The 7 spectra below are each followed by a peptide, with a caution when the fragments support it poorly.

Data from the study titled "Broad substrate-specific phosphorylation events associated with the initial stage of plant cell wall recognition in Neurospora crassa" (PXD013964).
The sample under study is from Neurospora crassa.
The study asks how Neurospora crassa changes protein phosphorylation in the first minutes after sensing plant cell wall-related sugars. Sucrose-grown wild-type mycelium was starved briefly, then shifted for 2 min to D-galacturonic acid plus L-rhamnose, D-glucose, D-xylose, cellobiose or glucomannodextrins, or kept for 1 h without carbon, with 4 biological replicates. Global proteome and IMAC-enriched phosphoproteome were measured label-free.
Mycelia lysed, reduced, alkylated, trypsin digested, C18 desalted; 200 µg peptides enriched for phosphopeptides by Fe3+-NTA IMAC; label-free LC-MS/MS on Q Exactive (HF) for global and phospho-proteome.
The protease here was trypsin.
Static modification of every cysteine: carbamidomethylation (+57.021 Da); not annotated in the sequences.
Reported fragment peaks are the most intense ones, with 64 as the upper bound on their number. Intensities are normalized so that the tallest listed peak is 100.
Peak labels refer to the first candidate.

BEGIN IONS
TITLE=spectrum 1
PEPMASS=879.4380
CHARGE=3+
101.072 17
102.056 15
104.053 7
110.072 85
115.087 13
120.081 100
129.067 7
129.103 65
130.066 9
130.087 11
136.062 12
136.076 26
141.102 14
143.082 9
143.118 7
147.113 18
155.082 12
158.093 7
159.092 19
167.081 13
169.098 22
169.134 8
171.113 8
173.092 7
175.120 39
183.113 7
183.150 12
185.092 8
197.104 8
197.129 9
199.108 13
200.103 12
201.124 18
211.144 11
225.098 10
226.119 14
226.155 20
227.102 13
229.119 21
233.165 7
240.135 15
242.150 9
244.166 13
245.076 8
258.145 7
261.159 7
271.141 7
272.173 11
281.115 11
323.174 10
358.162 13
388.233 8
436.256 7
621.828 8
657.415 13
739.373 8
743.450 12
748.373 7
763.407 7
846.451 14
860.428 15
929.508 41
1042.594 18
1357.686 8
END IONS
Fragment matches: 175.120 (y1) | 743.450 (y7) | 929.508 (y9) | 1042.594 (y10) | 261.159 (b2) | 860.428 (b7) | 158.093 (y1-NH3) | 1357.686 (b12-H3PO4) | 233.165 (a2) | 358.162 (DLE internal) | 102.056 (imm E) | 110.072 (imm H) | 120.081 (imm F)
Candidates, best first:
* LFVRNDDLES(ph)VSHLGEGVLAVER picked at isotope +2	tentative, 45%
* LFVRNDDLESVS(ph)HLGEGVLAVER picked at isotope +2	tentative, 45%
The peaks do not settle the modification site.
Protein match: Uncharacterized protein (NCU04622, Q1K641)
Organism: Neurospora crassa
Measured neutral mass: 2635.292 Da (M+2 peak)

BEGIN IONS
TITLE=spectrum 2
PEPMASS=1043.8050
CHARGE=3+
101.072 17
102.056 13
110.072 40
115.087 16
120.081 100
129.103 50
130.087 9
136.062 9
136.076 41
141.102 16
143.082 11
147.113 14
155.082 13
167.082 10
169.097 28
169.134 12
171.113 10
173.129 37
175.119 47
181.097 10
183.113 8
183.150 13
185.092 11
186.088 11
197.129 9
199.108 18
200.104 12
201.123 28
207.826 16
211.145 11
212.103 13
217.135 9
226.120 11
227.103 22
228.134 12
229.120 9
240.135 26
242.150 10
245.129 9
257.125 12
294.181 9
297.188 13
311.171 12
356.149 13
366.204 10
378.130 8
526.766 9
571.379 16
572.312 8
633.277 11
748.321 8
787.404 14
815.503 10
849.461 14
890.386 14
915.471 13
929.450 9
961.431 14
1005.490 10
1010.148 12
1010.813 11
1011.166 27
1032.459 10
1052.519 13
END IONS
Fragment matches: 175.119 (y1) | 633.277 (y5) | 890.386 (y8) | 961.431 (y9) | 1032.459 (y10) | 197.129 (b2) | 169.134 (a2) | 1010.813 (precursor-H3PO4 3+) | 242.150 (GAL internal) | 257.125 (QGA internal) | 378.130 (FDD internal) | 101.072 (imm Q) | 102.056 (imm E) | 120.081 (imm F)
Candidates, best first:
* VPS(ph)PVN(deam)TTVFDDFVQGALQAAAADEEAER picked at isotope +1	doubtful, 30%
* VPS(ph)PVNTTVFDDFVQ(deam)GALQAAAADEEAER picked at isotope +1	doubtful, 10%
* VPS(ph)PVNTTVFDDFVQGALQ(deam)AAAADEEAER picked at isotope +1	doubtful, 10%
* something unlisted	tentative, 50%
Measured neutral mass: 3128.393 Da (M+1 peak)

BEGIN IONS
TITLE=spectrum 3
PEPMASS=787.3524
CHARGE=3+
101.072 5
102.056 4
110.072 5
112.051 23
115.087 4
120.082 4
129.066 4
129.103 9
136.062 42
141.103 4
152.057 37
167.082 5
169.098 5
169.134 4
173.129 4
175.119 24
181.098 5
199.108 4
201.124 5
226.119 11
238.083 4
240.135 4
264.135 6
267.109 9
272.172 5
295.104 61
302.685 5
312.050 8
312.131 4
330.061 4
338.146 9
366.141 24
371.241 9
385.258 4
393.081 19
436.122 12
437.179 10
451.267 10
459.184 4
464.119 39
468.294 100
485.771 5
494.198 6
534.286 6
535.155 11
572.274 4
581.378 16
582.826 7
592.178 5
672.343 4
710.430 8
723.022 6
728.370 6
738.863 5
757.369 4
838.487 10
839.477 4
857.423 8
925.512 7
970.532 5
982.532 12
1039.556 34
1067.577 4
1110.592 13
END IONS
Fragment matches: no ion series assigned
Candidates, best first: unknown
Measured neutral mass: 2359.035 Da

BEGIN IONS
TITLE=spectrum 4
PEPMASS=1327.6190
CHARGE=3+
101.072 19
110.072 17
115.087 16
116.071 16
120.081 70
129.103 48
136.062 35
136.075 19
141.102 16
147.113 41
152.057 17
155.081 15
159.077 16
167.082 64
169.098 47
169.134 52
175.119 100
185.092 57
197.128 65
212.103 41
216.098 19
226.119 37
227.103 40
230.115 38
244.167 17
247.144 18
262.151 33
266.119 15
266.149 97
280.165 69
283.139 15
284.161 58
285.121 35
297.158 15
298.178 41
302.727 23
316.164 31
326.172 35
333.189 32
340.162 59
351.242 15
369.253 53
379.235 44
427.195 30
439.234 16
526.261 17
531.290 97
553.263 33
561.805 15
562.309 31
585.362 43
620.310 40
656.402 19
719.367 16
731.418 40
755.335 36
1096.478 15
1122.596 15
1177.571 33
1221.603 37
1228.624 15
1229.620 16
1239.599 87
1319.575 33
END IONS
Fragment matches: 175.119 (y1) | 262.151 (y2) | 333.189 (y3) | 531.290 (y5) | 266.149 (y5 2+) | 719.367 (y7) | 1239.599 (y12) | 620.310 (y12 2+) | 197.128 (b2) | 284.161 (b3) | 316.164 (y3-NH3) | 1221.603 (y12-H2O) | 379.235 (b4-H2O) | 169.134 (a2) | 280.165 (PSL-H2O internal) | 298.178 (PSL internal) | 340.162 (PNQ internal) | 439.234 (PNQV internal) | 553.263 (PPTQE internal) | 101.072 (imm Q) | 110.072 (imm H)
Candidates, best first:
* VPSLPPTQEVEEEGPMQGMVS(ph)PNQVPASHQTSPTASR picked at isotope +1	doubtful, 35%
* VPSLPPTQEVEEEGPMQGMVSPNQVPAS(ph)HQTSPTASR picked at isotope +1	doubtful, 10%
* something unlisted	tentative, 55%
The peaks do not settle the modification site.
Measured neutral mass: 3979.835 Da (M+1 peak)

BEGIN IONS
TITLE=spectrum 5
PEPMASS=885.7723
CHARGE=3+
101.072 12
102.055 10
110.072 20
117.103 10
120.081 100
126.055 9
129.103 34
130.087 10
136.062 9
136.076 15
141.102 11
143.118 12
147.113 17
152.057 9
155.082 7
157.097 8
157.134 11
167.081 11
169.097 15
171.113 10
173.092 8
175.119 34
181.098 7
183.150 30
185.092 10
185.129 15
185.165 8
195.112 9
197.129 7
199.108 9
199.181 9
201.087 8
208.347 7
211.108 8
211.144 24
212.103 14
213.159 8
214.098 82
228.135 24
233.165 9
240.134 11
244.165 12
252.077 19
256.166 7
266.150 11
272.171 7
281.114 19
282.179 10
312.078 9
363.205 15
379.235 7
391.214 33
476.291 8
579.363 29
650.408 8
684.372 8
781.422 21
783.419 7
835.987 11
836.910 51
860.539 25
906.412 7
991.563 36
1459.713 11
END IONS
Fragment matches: 175.119 (y1) | 684.372 (y6) | 781.422 (y7) | 391.214 (y7 2+) | 991.563 (y9) | 199.108 (b2-NH3) | 906.412 (b8-H2O) | 101.072 (imm Q)
Candidates, best first:
* KSNS(ph)VQSLPS(ph)PPPAIPLPPLPSDR picked at isotope +1	doubtful, 15%
* KSNSVQS(ph)LPS(ph)PPPAIPLPPLPSDR picked at isotope +1	doubtful, 15%
* KSNS(ph)VQS(ph)LPSPPPAIPLPPLPSDR picked at isotope +1	doubtful, 15%
* KS(ph)NSVQS(ph)LPSPPPAIPLPPLPSDR picked at isotope +1	doubtful, 5%
* something unlisted	tentative, 50%
The peaks do not settle the modification site.
Measured neutral mass: 2654.295 Da (M+1 peak)

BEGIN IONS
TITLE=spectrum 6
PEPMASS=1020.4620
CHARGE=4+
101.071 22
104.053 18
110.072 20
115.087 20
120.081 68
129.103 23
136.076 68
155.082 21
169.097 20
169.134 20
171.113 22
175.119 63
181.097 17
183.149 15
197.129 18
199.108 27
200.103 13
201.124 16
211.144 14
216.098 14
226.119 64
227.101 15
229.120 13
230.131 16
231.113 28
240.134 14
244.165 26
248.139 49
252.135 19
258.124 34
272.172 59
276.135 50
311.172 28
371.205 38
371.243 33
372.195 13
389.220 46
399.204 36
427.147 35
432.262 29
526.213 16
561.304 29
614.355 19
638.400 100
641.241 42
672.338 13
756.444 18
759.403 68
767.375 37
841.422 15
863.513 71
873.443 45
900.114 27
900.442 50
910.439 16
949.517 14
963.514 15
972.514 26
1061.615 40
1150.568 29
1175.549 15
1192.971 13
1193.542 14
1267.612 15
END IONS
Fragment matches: 175.119 (y1) | 561.304 (y5) | 759.403 (y7) | 873.443 (y8) | 972.514 (y9) | 371.205 (y7-H2O 2+) | 101.071 (a1) | 311.172 (PVN internal) | 672.338 (PVNVFD internal) | 104.053 (imm M) | 110.072 (imm H) | 120.081 (imm F) | 136.076 (imm Y)
Candidates, best first:
* QHDNNGNAAAQAPTPPSATEAPVNVFDY(ph)M(ox)VNPTPTTSR picked at isotope +2	tentative, 55%
* something unlisted	tentative, 45%
Measured neutral mass: 4077.819 Da (M+2 peak)

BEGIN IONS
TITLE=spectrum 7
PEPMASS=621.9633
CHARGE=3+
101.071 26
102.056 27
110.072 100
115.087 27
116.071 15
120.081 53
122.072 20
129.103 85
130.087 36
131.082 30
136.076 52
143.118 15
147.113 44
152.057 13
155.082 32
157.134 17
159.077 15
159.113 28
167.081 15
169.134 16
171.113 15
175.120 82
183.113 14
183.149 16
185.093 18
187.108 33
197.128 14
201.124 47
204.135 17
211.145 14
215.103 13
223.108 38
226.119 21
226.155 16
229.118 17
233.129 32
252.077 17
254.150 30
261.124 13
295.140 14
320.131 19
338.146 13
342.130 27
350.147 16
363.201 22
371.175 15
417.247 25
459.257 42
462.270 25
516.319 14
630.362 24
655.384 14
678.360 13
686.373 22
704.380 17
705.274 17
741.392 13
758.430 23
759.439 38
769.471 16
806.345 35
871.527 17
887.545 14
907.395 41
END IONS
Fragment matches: 175.120 (y1) | 363.201 (y3) | 462.270 (y4) | 806.345 (y6) | 907.395 (y7) | 350.147 (b3-H2O) | 678.360 (b6-H2O) | 102.056 (a1) | 110.072 (imm H) | 136.076 (imm Y)
Candidates, best first:
* ETHSKLPYTTY(ph)VSTR picked at isotope +1	tentative, 60%
* something unlisted	tentative, 40%
Measured neutral mass: 1862.868 Da (M+1 peak)